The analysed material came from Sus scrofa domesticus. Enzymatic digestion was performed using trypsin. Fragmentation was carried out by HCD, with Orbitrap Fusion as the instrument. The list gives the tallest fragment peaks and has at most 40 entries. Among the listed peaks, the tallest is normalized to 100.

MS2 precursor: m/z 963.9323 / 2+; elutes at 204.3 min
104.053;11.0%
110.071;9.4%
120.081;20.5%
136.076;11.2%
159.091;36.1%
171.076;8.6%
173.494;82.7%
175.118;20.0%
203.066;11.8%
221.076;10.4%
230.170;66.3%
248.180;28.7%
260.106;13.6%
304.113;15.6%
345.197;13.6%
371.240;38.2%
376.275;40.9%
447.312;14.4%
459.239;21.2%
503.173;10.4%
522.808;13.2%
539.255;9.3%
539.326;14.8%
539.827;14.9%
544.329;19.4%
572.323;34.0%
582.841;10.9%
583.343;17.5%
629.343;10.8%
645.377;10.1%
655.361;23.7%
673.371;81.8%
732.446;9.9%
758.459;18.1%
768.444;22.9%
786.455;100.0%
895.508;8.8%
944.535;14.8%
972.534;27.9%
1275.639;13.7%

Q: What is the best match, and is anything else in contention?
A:
#1 (tmt)-DNLTLWTSDMQGDDS (confidence 0.99)

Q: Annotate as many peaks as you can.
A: 786.455 [b5], 673.371 [b4], 230.170 [whole tag], 159.091 [Imm-W], 572.323 [b3], 972.534 [b6], 655.361 [b4-H2O], 768.444 [b5-H2O], 459.239 [b2], 544.329 [a3], 758.459 [a5], 304.113 [internal-TSD], 944.535 [a6], 1275.639 [b9], 345.197 [b1], 260.106 [internal-MQ], 203.066 [y2-H2O], 104.053 [Imm-M], 221.076 [y2], 503.173 [y5-H2O], 645.377 [a4]

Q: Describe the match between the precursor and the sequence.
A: The calculated m/z equals 963.9331; accordingly, the error equals -0.8 ppm.